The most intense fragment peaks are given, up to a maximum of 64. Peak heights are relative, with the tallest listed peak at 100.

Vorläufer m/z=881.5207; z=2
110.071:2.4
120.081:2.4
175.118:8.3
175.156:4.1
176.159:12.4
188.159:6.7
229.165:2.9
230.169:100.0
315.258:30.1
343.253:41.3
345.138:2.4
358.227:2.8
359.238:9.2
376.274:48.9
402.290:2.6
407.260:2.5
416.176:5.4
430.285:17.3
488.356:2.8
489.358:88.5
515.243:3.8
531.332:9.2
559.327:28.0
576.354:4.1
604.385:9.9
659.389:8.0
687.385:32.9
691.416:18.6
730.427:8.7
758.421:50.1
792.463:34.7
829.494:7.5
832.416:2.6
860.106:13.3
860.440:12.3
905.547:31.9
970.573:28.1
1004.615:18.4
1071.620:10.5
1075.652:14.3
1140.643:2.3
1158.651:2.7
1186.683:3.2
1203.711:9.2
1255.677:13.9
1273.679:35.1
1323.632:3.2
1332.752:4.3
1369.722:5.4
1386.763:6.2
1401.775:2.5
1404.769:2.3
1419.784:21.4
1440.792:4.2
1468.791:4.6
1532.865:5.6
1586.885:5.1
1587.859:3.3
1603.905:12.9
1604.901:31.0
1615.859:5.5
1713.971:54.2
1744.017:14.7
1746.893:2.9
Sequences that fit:
1. [TMT6plex]-ISEQAVITSDIK[TMT6plex], 0.99
Modified residues: a TMT 6/10/11-plex tag on the N-terminus and a TMT 6/10/11-plex tag on K12
Chemical formula: C72[13C]8H138N16[15N]2O25
Mass error: -1.2 ppm
Explained intensity: 74%
Bond coverage: 11 of 11
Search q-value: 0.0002
From protein: Uncharacterized protein (NEMVEDRAFT_v1g236748, A7RYG0)
Position in protein: 295-306
Taxon: Nematostella vectensis
Neutral mass: 1761.027 Da
Order taken from the database: none
Assigned peaks:
m/z 230.169: cleaved tag
m/z 315.258: a(1)
m/z 343.253: b(1)
m/z 345.138: int. SEQ
m/z 376.274: y(1)
m/z 402.290: a(2)
m/z 416.176: int. SEQA
m/z 430.285: b(2)
m/z 489.358: y(2)
m/z 531.332: a(3)
m/z 559.327: b(3)
m/z 604.385: y(3)
m/z 659.389: a(4)
m/z 687.385: b(4)
m/z 691.416: y(4)
m/z 730.427: a(5)
m/z 758.421: b(5)
m/z 792.463: y(5)
m/z 905.547: y(6)
m/z 970.573: b(7)
m/z 1004.615: y(7)
m/z 1071.620: b(8)
m/z 1075.652: y(8)
m/z 1140.643: b(9)-H2O
m/z 1158.651: b(9)
m/z 1186.683: y(9)-NH3
m/z 1203.711: y(9)
m/z 1255.677: b(10)-H2O
m/z 1273.679: b(10)
m/z 1332.752: y(10)
m/z 1386.763: b(11)
m/z 1401.775: y(11)-H2O
m/z 1419.784: y(11)

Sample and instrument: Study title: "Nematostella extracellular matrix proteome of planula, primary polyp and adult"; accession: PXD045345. Sampled organism(s): Nematostella vectensis. The digesting enzyme was trypsin. The experiment used Q Exactive as its mass spectrometer.